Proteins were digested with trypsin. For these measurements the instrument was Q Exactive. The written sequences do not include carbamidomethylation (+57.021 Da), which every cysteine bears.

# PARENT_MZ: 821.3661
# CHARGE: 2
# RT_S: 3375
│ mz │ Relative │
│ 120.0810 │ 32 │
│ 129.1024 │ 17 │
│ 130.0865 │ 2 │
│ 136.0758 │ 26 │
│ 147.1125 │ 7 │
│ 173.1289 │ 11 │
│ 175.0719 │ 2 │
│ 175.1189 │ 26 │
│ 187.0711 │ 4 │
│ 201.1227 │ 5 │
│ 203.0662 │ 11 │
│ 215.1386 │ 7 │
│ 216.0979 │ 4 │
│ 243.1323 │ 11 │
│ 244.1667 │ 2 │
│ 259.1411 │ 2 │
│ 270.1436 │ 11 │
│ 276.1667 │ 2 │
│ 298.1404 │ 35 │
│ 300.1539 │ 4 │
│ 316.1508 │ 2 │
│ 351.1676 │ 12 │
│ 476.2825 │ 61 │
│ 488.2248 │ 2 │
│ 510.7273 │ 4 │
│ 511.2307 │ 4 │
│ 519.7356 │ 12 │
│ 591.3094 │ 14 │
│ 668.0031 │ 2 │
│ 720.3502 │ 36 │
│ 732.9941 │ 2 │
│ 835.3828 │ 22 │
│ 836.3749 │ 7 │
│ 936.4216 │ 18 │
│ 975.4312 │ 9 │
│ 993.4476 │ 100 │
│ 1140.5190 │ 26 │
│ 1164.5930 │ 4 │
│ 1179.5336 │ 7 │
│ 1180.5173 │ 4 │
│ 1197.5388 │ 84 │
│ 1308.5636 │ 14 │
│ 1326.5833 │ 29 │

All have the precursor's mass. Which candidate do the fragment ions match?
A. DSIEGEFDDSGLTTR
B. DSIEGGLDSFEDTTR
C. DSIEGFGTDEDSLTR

C, which is DSIEGFGTDEDSLTR. Count of matched b and y ions: 8 for A, 8 for B and 13 for C.

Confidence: 99%
Peak labels:
imm. F	120.0810
int(SI-28)	173.1289
a2	175.0719
y1	175.1189
int(EG)	187.0711
int(SI)	201.1227
b2	203.0662
int(LT)	215.1386
int(IE)	243.1323
y2-17	259.1411
y2	276.1667
b3-18	298.1404
int(IEG)	300.1539
b3	316.1508
y4	476.2825
y9-18^2	488.2248
y5	591.3094
y6	720.3502
y7	835.3828
y8	936.4216
y9-18	975.4312
y9	993.4476
y10	1140.5190
y11-18	1179.5336
y11-17	1180.5173
y11	1197.5388
y12-18	1308.5636
y12	1326.5833